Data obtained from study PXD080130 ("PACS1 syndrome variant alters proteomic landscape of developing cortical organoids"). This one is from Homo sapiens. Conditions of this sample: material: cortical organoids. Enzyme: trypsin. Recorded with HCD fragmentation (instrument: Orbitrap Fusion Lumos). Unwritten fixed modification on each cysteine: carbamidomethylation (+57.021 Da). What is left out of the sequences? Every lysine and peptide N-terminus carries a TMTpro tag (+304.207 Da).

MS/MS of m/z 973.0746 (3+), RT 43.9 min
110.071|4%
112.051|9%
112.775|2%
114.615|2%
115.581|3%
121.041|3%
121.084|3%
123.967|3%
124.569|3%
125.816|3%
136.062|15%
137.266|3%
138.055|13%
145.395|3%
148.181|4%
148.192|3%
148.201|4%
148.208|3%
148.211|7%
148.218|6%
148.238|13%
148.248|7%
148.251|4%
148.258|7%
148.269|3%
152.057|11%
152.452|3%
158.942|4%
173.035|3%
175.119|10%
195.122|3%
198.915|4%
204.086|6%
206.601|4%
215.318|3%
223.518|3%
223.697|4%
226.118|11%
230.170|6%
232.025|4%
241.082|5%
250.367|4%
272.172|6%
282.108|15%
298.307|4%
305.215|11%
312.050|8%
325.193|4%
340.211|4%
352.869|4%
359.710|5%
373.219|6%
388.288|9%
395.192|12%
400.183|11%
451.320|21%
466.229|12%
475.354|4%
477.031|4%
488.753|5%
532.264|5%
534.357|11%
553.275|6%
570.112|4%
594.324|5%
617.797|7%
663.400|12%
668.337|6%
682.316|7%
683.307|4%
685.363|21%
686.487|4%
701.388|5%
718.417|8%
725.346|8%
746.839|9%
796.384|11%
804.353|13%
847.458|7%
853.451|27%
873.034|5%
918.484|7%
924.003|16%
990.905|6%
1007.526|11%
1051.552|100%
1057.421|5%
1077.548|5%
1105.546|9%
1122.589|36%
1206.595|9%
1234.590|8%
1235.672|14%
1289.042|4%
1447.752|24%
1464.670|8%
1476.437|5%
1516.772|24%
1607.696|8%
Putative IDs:
- RGAEEEEEEEDDDS(ph)GEEM(ox)K - 90%
Mods: phosphorylation on S14 and oxidation on M18; Calculated monoisotopic mass: 2916.1989 Da; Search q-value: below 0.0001; From protein: Dematin (DMTN, Q08495); Species: Homo sapiens; Residues the ladder does not order: R1-E4, D12-M18
Matched peaks:
451.320  y1
718.417  b4
359.710  b4²⁺
847.458  b5
488.753  b6²⁺
1105.546  b7
553.275  b7²⁺
1234.590  b8
617.797  b8²⁺
682.316  b9²⁺
746.839  b10²⁺
1607.696  b11
804.353  b11²⁺
534.357  y2-CH4SO
663.400  y3-CH4SO
701.388  b4-NH3
1077.548  a7
1206.595  a8
305.215  intact tag